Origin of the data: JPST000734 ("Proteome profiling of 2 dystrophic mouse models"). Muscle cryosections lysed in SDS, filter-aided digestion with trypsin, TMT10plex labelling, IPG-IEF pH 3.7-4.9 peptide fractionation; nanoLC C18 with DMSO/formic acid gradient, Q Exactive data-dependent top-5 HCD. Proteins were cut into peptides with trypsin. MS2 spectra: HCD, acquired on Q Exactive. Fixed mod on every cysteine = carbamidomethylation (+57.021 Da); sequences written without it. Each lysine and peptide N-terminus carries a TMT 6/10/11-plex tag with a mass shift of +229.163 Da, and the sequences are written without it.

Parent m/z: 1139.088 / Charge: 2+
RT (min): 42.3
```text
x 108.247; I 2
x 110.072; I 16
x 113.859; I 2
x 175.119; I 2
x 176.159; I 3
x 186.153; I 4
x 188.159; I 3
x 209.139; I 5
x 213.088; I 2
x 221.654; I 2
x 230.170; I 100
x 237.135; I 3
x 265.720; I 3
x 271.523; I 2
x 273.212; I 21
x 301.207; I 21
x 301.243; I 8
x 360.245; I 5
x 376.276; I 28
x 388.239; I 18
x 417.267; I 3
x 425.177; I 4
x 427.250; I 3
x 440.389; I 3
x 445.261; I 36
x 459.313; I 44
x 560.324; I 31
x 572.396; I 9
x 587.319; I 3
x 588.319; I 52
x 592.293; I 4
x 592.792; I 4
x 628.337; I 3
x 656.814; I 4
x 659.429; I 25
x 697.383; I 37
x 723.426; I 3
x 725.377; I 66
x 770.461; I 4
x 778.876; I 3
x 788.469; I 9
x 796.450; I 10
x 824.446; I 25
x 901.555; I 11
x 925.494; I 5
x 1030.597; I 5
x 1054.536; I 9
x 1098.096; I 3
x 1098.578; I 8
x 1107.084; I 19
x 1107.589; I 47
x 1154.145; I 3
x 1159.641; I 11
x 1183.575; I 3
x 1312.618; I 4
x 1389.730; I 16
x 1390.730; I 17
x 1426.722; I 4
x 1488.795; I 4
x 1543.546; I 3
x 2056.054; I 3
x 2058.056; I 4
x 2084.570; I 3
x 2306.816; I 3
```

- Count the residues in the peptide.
  Its length is 16 residues.

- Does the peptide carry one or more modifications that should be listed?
  Yes, it is modified: methylation on E4 and oxidation on M15.

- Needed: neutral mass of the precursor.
  Applying (m/z − 1.00728) × 2 yields 2276.161 Da.

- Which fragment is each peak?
  * 376.276 = y(1)
* 723.426 = y(4)
* 301.207 = b(1)
* 388.239 = b(2)
* 445.261 = b(3)
* 588.319 = b(4)
* 725.377 = b(5)
* 824.446 = b(6)
* 925.494 = b(7)
* 1054.536 = b(8)
* 1183.575 = b(9)
* 592.293 = b(9)++
* 1312.618 = b(10)
* 656.814 = b(10)++
* 459.313 = y(2)-CH4SO
* 572.396 = y(3)-CH4SO
* 659.429 = y(4)-CH4SO
* 788.469 = y(5)-CH4SO
* 901.555 = y(6)-CH4SO
* 1030.597 = y(7)-CH4SO
* 1159.641 = y(8)-CH4SO
* 1389.730 = y(10)-CH4SO
* 1488.795 = y(11)-CH4SO
* 427.250 = b(3)-H2O
* 273.212 = a(1)
* 360.245 = a(2)
* 417.267 = a(3)
* 560.324 = a(4)
* 697.383 = a(5)
* 796.450 = a(6)
* 1107.084 = precursor-CH4SO++
* 209.139 = internal-HV-CO
* 237.135 = internal-HV
* 425.177 = internal-SGE[Methyl]H
* 110.072 = imm(H)
* 230.170 = cleaved tag
* 592.792 = b(9)++ isotope
* 1107.589 = precursor-CH4SO++ isotope
* 1390.730 = y(10)-CH4SO isotope

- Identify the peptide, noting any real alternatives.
  ASGE[Methyl]HVTEEEIESLM[Oxidation]K
Chance of being right: 90%

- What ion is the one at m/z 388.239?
  m/z 388.239, ion b(2), the first 2 residues (AS), charge 1+.

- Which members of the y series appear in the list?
  y1 and y4.